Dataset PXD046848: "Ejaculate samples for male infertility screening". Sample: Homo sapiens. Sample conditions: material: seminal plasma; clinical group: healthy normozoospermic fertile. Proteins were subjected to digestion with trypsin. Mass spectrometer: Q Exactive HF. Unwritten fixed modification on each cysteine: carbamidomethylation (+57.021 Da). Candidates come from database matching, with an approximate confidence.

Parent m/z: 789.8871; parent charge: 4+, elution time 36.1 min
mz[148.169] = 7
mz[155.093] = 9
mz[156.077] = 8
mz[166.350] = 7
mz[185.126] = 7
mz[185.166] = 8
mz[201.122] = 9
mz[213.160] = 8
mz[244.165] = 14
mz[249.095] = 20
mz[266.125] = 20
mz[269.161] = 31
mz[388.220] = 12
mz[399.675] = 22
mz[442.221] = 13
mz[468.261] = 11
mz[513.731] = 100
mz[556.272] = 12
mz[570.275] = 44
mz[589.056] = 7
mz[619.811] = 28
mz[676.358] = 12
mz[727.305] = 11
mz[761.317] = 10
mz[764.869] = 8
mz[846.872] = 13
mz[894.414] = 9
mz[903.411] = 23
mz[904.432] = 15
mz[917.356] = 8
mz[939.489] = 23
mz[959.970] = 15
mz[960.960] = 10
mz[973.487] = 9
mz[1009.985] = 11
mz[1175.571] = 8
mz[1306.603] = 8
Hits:
* HQHGSHGGLDIVIIEQEDDSDRHLAQHL (0.90)
Modifications: none; Elemental formula: C133H206N44O46; Precursor error: +1.9 ppm; Intensity explained: 63%; Bonds covered: 10 of 27; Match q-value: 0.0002; Species: Homo sapiens; Precursor neutral mass: 3155.519 Da
Matched peaks: [(185.17, "internal IV-CO"), (213.16, "internal IV"), (249.10, "b2-NH3"), (266.13, "b2"), (269.16, "y2"), (399.68, "b8^2"), (468.26, "y4"), (513.73, "b10^2"), (570.28, "b11^2"), (619.81, "b12^2"), (676.36, "b13^2"), (846.87, "y14^2"), (894.41, "b9-NH3"), (903.41, "y15^2"), (959.97, "y16^2"), (1306.60, "y11")]